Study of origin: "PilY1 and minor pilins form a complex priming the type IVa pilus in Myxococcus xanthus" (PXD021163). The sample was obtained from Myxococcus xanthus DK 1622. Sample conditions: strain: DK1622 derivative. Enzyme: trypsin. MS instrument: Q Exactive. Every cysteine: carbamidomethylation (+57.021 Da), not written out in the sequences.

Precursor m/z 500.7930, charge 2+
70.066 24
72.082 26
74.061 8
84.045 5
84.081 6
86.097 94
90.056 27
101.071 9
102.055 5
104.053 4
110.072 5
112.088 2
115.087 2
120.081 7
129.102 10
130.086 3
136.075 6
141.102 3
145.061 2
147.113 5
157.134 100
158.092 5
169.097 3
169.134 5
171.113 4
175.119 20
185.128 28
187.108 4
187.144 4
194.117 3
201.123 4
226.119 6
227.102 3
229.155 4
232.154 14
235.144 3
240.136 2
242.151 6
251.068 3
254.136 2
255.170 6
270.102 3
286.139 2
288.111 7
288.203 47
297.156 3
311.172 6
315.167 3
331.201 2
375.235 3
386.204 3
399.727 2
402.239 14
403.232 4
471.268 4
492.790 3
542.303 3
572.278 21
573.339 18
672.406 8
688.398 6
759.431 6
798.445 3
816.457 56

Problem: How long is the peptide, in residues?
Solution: 9 residues in total.

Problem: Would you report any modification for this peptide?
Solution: No reportable modification.

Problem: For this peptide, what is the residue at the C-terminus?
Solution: That is arginine (R).

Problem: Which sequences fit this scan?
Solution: ALQAELSLR
Posterior probability: 98%

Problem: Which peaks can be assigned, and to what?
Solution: E-H2O immonium 84.045; L/I immonium 86.097; Q immonium 101.071; E immonium 102.055; R-NH3 immonium 112.088; a2 157.134; y1-NH3 158.092; y1 175.119; b2 185.128; int(LS) 201.123; int(LQ) 242.151; y2 288.203; y3 375.235; y7-H2O++ 399.727; y6 688.398; y7-H2O 798.445; y7 816.457

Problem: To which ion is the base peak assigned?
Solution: The ion a2 gives the peak at m/z 157.134; it corresponds to the first 2 residues (AL), charge 1+, minus CO.

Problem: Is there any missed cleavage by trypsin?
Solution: No missed sites.